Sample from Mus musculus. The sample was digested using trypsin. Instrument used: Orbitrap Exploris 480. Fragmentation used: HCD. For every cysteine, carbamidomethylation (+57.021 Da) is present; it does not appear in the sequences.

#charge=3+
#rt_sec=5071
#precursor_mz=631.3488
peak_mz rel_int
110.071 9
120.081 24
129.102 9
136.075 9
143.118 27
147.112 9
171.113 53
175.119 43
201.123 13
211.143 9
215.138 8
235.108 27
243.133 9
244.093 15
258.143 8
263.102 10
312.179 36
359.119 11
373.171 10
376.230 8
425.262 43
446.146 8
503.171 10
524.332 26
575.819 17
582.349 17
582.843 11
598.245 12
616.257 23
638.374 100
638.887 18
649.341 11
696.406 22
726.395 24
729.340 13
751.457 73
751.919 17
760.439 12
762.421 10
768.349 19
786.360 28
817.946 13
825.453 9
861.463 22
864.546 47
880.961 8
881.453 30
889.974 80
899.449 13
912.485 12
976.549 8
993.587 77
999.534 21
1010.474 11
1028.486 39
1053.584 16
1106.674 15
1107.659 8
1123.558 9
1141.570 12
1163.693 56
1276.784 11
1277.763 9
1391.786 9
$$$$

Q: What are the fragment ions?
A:
m/z 175.119: y(1)
m/z 312.179: y(2)
m/z 425.262: y(3)
m/z 524.332: y(4)
m/z 638.374: y(5)
m/z 751.457: y(6)
m/z 376.230: y(6)++
m/z 864.546: y(7)
m/z 993.587: y(8)
m/z 1106.674: y(9)
m/z 1163.693: y(10)
m/z 582.349: y(10)++
m/z 1276.784: y(11)
m/z 638.887: y(11)++
m/z 1391.786: y(12)
m/z 696.406: y(12)++
m/z 760.439: y(13)++
m/z 817.946: y(14)++
m/z 861.463: y(15)++
m/z 889.974: y(16)++
m/z 171.113: b(2)
m/z 258.143: b(3)
m/z 373.171: b(4)
m/z 616.257: b(6)
m/z 729.340: b(7)
m/z 786.360: b(8)
m/z 899.449: b(9)
m/z 1028.486: b(10)
m/z 1141.570: b(11)
m/z 976.549: y(8)-NH3
m/z 751.919: y(13)-NH3++
m/z 880.961: y(16)-H2O++
m/z 598.245: b(6)-H2O
m/z 768.349: b(8)-H2O
m/z 881.453: b(9)-H2O
m/z 1010.474: b(10)-H2O
m/z 1123.558: b(11)-H2O
m/z 143.118: a(2)
m/z 215.138: internal IE-CO
m/z 243.133: internal IE
m/z 244.093: internal DQ
m/z 359.119: internal DQD
m/z 110.071: Imm-H

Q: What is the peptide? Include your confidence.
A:
  IGSDQDLGIELLNVLHR: 99%

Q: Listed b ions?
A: b2, b3, b4, b6, b7, b8, b9, b10 and b11.

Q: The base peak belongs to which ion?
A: At m/z 638.374 the ion is y(5), which denotes the last 5 residues (NVLHR), charge 1+.

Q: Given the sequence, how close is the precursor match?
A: Error +4.4 ppm vs. calculated m/z 631.3461.

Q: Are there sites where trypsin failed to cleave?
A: The peptide contains none.